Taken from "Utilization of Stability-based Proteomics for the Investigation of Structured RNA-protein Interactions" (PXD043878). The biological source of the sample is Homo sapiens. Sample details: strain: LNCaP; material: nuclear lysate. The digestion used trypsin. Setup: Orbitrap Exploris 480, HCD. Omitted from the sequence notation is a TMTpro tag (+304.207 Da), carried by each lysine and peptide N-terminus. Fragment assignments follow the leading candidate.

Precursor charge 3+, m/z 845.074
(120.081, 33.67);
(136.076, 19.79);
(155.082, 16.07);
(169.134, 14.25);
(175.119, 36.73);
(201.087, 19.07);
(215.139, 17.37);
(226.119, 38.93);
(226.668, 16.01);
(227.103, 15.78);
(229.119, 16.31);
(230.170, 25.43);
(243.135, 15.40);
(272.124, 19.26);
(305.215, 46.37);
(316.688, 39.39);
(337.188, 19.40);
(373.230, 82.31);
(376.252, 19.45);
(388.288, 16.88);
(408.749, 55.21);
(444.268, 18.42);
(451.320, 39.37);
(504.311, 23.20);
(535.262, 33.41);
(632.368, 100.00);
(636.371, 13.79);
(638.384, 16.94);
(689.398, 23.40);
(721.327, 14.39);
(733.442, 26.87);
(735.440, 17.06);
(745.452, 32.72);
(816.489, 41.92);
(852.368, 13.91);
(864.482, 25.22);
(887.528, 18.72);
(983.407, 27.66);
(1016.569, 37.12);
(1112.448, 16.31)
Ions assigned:
175.119  y1+
376.252  b1+
504.311  b2+
632.368  b3+
745.452  b4+
816.489  b5+
887.528  b6+
1016.569  b7+
983.407  y8-CH4SO+
1112.448  y9-CH4SO+
272.124  internal AAE
136.076  imm. Y
305.215  cleaved tag
Proposed peptide: AQQLAAELEVEM(ox)MADMYNR, probability 35%; else AQQLAAELEVEMM(ox)ADMYNR, probability 30%; else AQQLAAELEVEMMADM(ox)YNR, probability 25%
Protein match: Mitochondrial import inner membrane translocase subunit Tim10 (TIMM10, P62072) | Position in protein: 6-24